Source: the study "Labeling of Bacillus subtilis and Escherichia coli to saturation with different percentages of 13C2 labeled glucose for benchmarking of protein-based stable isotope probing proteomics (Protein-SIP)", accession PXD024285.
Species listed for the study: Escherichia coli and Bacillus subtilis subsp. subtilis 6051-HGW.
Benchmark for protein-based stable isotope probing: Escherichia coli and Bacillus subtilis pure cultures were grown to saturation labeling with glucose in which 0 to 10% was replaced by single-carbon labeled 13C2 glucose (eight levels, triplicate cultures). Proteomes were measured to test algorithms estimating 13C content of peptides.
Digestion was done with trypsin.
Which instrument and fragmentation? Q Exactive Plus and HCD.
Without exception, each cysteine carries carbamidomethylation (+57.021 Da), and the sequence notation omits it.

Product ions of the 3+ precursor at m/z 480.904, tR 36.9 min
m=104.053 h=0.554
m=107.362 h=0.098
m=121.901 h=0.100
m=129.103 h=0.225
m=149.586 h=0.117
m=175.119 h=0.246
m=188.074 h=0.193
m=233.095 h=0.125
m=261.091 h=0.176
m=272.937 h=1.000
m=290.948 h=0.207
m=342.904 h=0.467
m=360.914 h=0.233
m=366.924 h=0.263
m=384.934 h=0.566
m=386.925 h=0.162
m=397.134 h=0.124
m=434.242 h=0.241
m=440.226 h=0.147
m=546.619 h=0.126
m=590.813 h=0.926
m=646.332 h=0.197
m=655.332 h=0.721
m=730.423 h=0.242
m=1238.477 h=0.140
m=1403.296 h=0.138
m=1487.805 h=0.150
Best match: MEGQQHGEQLKR
Match probability: 0.90
Theoretical neutral mass: 1439.6939 Da | Explained intensity: 43% | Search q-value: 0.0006
Peak identities: [(175.12, "y_1"), (730.42, "y_6"), (434.24, "y_7^2+"), (590.81, "y_10^2+"), (655.33, "y_11^2+"), (261.09, "b_2"), (646.33, "y_11-H2O^2+"), (233.10, "a_2"), (104.05, "imm(M)")]